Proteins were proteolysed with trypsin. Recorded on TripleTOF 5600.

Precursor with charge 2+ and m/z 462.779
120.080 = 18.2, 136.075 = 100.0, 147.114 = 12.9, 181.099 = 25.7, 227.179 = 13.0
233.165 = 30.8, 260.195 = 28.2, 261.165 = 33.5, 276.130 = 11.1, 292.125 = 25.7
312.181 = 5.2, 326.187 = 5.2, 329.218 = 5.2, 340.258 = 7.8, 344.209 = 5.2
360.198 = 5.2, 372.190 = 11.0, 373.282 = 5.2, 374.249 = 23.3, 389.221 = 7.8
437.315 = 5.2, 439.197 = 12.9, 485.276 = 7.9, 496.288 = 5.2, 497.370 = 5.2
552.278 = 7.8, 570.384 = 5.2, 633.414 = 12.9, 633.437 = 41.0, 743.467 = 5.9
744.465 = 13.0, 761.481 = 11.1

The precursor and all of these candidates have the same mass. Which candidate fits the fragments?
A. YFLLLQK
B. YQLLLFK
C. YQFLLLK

C - YQFLLLK. b and y ions with a match: 2 for A, 4 for B and 8 for C.

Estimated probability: 99%
Fragment matches:
y1+ 147.11
y2+ 260.20
y3+ 373.28
y5+ 633.44
y6+ 761.48
b2+ 292.13
b3+ 439.20
b4+ 552.28
y6-NH3+ 744.47
int LLL 340.26
imm. F 120.08
imm. Y 136.08